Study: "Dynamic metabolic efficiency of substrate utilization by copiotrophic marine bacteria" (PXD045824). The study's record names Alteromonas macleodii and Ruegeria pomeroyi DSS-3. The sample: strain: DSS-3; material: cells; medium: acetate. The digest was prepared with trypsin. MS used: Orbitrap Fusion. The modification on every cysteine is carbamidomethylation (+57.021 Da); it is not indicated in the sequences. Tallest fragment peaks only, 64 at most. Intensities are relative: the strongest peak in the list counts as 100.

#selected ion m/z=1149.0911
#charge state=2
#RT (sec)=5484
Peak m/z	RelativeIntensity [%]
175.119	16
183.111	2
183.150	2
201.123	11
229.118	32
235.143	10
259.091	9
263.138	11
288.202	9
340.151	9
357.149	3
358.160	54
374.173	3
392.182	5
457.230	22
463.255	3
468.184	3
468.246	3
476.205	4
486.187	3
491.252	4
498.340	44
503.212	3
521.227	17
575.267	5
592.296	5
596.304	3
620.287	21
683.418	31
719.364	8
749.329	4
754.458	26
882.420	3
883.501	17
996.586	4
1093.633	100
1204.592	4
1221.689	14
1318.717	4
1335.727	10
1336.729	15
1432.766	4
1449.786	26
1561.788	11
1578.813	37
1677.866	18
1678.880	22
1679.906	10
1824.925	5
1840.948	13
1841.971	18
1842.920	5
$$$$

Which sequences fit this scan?
VEEVYVENNQPIEAGQPILR
Confidence: 0.99

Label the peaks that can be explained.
[(175.119, "y(1)"), (201.123, "a(2)"), (229.118, "b(2)"), (235.143, "int VY-CO"), (259.091, "int EE"), (263.138, "int VY"), (288.202, "y(2)"), (340.151, "b(3)-H2O"), (357.149, "int NNQ"), (358.160, "b(3)"), (374.173, "int EVY-H2O"), (392.182, "int EVY"), (457.230, "b(4)"), (468.246, "int QPIE"), (491.252, "int EVYV"), (498.340, "y(4)"), (521.227, "int EEVY"), (592.296, "a(5)"), (596.304, "int PIEAGQ"), (620.287, "b(5)"), (683.418, "y(6)"), (719.364, "b(6)"), (754.458, "y(7)"), (883.501, "y(8)"), (996.586, "y(9)"), (1093.633, "y(10)"), (1221.689, "y(11)"), (1318.717, "y(12)-NH3"), (1335.727, "y(12)"), (1336.729, "y(12) iso1"), (1432.766, "y(13)-NH3"), (1449.786, "y(13)"), (1561.788, "y(14)-NH3"), (1578.813, "y(14)"), (1677.866, "y(15)"), (1678.880, "y(15) iso1"), (1840.948, "y(16)")]